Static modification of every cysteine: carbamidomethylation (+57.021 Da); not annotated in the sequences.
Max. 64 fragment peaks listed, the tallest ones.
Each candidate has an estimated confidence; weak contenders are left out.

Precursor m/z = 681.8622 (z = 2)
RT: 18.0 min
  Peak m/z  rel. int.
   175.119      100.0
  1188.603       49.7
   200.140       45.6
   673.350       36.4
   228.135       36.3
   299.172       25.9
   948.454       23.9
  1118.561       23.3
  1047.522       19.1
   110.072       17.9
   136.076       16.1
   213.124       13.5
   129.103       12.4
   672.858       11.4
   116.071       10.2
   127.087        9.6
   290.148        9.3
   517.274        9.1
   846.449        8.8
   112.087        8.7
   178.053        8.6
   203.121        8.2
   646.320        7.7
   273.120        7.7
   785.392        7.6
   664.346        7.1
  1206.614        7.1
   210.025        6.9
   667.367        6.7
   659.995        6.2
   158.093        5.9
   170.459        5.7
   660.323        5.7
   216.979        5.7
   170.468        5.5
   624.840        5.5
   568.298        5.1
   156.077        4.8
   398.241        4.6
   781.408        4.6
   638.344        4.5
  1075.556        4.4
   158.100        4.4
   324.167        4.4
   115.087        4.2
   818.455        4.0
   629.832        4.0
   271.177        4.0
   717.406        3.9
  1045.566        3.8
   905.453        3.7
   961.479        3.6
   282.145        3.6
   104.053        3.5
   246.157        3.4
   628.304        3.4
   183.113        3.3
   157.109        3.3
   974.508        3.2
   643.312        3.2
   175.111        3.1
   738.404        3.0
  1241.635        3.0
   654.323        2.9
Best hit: NLAVYREQVDR (99%)
Modified residues: none; Elemental formula: C58H95N19O19; Mass error: +3.4 ppm; Bond coverage: 9 of 10; Precursor neutral mass: 1361.710 Da; Order not fixed by the main ion series: Y5-R6
Explained peaks:
mz,ion
112.087,Imm-R-NH3
136.076,Imm-Y
157.109,y1-H2O
158.093,y1-NH3
175.119,y1
200.140,a2
228.135,b2
271.177,a3
273.120,y2-NH3
282.145,b3-NH3
290.148,y2
299.172,b3
398.241,b4
517.274,y4
568.298,y9^2+
624.840,y10^2+
628.304,y5-H2O
646.320,y5
672.858,parent-H2O^2+
673.350,parent-NH3^2+
717.406,b6
785.392,y6-NH3
818.455,a7
846.449,b7
948.454,y7-NH3
974.508,b8
1047.522,y8-NH3
1118.561,y9-NH3
1188.603,b10

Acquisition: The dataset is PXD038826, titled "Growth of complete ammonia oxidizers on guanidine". Sampled organism(s): Candidatus Nitrospira inopinata. The enzyme used for digestion was trypsin. Instrument: Q Exactive HF; fragmentation: HCD.